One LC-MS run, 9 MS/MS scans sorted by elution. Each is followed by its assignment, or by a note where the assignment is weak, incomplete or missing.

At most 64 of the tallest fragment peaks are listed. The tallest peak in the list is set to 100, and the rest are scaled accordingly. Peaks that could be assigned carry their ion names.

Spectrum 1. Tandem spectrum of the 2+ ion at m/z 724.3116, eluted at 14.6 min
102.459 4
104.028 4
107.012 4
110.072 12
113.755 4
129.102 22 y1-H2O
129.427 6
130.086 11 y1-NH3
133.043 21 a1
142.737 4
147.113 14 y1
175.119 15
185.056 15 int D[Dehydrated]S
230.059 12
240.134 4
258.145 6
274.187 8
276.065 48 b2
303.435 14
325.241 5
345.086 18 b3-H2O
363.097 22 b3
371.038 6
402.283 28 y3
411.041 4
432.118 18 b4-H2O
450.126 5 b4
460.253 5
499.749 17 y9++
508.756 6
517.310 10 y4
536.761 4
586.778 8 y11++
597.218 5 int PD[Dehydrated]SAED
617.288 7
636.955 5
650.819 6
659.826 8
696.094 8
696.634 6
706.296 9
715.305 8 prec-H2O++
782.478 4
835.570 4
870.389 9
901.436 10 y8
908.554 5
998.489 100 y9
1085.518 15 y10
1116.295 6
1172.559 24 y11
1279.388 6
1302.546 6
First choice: C[Carbamidomethyl]DSSPD[Dehydrated]SAEDVRK
Probability correct: 0.35
Other candidates: C[Carbamidomethyl]DSSPDS[Dehydrated]AEDVRK - 0.25; C[Carbamidomethyl]DSSPDSAE[Dehydrated]DVRK - 0.25
The fragments leave the site open.

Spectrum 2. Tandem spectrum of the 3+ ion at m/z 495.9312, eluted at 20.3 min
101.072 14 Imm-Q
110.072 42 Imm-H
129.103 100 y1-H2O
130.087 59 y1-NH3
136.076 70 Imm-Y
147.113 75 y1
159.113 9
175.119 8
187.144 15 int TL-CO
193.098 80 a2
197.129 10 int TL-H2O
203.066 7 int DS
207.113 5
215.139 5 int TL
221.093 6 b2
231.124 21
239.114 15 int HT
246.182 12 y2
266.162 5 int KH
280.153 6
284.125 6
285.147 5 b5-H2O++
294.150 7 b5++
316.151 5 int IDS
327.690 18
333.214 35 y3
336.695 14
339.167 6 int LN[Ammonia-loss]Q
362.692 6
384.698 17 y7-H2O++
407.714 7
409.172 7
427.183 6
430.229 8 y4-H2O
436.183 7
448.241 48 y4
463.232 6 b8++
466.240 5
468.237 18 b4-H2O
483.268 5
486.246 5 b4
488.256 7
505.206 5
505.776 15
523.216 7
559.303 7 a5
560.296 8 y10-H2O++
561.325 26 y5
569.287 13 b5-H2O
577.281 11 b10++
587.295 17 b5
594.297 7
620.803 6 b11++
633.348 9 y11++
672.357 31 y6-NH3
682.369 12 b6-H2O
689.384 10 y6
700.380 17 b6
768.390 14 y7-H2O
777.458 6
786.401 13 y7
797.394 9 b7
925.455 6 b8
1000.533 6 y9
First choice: GYKHTLN[Ammonia-loss]QIDSVK
Probability correct: 0.60
Other candidates: GYKHTLNQ[Ammonia-loss]IDSVK - 0.15
The fragments leave the site open.

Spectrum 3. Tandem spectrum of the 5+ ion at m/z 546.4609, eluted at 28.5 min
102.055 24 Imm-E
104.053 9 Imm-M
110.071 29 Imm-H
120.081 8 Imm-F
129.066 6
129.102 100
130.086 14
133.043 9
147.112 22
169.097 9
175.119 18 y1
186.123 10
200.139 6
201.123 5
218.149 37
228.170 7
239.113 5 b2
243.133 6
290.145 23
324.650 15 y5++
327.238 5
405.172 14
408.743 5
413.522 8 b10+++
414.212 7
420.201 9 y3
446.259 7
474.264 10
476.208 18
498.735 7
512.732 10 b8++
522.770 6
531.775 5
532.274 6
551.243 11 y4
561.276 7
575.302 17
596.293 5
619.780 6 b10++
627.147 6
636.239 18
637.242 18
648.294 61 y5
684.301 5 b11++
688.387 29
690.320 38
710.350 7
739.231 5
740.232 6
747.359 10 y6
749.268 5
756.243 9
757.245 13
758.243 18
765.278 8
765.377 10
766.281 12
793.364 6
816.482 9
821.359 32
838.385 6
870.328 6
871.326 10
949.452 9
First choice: HTTERDFHVDEQTTVK[Carbamidomethyl]VPMMNR
Probability correct: 0.35
Other candidates: none found

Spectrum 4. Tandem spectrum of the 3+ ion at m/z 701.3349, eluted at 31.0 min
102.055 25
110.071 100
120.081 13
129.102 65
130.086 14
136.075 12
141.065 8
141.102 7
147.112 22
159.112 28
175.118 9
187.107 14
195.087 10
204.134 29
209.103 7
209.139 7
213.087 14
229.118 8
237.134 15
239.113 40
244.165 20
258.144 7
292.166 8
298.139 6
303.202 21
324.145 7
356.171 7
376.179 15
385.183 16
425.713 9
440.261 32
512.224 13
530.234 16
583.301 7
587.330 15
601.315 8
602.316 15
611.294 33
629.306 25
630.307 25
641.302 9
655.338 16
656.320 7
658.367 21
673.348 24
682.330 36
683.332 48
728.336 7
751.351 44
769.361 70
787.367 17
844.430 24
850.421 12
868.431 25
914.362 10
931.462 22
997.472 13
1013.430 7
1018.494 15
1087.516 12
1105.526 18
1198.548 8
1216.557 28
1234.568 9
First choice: not identified

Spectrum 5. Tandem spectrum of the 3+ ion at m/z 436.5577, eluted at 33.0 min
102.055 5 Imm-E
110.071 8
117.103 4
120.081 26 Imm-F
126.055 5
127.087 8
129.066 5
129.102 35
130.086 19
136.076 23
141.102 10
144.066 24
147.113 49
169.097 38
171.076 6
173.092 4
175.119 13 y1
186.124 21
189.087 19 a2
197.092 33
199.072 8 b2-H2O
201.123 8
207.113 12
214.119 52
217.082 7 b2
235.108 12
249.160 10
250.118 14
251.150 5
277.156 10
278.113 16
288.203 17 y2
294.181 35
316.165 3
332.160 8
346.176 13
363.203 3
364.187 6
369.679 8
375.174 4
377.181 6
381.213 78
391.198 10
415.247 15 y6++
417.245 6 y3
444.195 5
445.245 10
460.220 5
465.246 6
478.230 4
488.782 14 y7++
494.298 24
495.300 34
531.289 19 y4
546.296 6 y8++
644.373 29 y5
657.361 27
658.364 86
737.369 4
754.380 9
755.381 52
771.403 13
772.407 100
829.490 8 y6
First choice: DTDFK[Carbamidomethyl]LNELR
Probability correct: 0.90
Other candidates: none found

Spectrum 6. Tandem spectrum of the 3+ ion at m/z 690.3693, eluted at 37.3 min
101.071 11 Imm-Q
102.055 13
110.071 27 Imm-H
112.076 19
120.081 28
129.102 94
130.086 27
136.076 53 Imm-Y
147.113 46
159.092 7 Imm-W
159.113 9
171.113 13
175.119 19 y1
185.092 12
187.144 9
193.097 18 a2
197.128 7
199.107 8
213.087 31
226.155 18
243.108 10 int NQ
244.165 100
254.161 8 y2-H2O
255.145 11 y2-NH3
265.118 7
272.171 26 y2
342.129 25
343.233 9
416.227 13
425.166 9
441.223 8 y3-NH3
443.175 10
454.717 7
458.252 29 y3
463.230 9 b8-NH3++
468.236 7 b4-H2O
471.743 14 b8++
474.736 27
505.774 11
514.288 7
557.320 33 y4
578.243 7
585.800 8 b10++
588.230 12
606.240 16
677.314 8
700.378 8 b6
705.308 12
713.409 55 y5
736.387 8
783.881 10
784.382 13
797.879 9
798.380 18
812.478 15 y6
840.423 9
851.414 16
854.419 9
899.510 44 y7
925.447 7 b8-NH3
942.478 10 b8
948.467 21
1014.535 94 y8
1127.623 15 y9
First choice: GYKHTLNQIDSVK[Formyl]VWPR
Probability correct: 0.90
Other candidates: none found

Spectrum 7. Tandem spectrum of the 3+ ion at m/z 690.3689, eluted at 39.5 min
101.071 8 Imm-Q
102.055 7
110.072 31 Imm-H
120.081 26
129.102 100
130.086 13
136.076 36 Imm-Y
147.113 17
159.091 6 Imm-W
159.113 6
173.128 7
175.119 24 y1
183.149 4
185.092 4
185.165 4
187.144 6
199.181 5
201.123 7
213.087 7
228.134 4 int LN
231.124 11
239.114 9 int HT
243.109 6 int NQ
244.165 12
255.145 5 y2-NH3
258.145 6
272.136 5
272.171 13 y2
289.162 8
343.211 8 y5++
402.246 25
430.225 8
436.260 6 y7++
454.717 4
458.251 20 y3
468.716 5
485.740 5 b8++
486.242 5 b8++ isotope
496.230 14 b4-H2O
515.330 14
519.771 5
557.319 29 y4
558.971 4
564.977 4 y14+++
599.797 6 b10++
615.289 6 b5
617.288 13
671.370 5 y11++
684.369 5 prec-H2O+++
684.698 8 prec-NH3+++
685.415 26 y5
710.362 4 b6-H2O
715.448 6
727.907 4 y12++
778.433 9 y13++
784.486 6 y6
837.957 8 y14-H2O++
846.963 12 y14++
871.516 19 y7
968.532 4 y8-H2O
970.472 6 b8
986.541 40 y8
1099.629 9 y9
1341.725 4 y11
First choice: [Formyl]-GYKHTLNQIDSVKVWPR
Probability correct: 0.45
Other candidates: GYK[Formyl]HTLNQIDSVKVWPR - 0.40
The fragments leave the site open.

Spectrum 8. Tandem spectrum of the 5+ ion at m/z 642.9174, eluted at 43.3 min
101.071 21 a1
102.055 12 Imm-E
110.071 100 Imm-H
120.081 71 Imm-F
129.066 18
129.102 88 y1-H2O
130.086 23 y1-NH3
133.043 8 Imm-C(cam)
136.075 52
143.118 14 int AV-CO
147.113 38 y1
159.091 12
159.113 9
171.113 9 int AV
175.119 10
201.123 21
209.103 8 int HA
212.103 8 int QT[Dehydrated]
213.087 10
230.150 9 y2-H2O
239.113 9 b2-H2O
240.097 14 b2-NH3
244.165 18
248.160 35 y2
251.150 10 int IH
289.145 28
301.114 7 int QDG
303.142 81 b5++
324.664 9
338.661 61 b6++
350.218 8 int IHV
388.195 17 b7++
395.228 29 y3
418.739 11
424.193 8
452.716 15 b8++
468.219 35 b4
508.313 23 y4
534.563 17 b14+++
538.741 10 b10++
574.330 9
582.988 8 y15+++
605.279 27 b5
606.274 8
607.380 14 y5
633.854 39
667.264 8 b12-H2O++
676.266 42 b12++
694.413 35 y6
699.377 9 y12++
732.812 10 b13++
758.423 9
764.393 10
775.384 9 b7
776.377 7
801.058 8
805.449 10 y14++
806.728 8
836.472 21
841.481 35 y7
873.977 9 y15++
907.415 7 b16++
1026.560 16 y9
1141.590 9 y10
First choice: QQT[Dehydrated]QHAVEGDC[Carbamidomethyl]DIHVLKQDGQFSVLFTK
Probability correct: 0.80
Other candidates: none found

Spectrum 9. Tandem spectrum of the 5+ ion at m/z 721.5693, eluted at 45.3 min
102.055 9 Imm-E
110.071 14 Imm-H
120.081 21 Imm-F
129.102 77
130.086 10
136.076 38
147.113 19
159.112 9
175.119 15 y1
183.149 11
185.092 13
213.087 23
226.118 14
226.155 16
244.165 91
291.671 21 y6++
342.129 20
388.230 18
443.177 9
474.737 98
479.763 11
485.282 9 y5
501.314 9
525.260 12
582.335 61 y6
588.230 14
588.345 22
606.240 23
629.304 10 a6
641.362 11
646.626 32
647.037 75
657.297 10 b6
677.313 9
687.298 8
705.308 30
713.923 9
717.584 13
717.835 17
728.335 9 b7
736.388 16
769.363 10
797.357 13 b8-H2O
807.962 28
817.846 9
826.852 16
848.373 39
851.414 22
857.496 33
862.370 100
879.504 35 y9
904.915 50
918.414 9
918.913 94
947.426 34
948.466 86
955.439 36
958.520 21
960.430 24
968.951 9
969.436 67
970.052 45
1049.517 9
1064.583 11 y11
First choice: [Formyl]-HTFSGVASVESSSGEAFHVGKTPIVGQPSIPGGPVR
Probability correct: 0.25
Other candidates: HTFS[Formyl]GVASVESSSGEAFHVGKTPIVGQPSIPGGPVR - 0.10
The fragments leave the site open.

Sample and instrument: The study covers Homo sapiens and Mycobacterium tuberculosis H37Rv. Proof-of-concept study testing whether pulmonary tuberculosis can be diagnosed from exhaled breath condensate (EBC) by detecting Mycobacterium tuberculosis lipids, lipoarabinomannan and proteins. Label-free proteomics compared individual EBCs from smear-positive adult TB patients and culture- or smear-positive children with healthy adults, healthy children and adults with bacterial pneumonia, and followed some children during anti-TB treatment. Recorded for this sample: material: exhaled breath condensate; extract: total protein, trypsin digest. Proteolysis was carried out with trypsin. Instrument of acquisition: Q Exactive HF-X.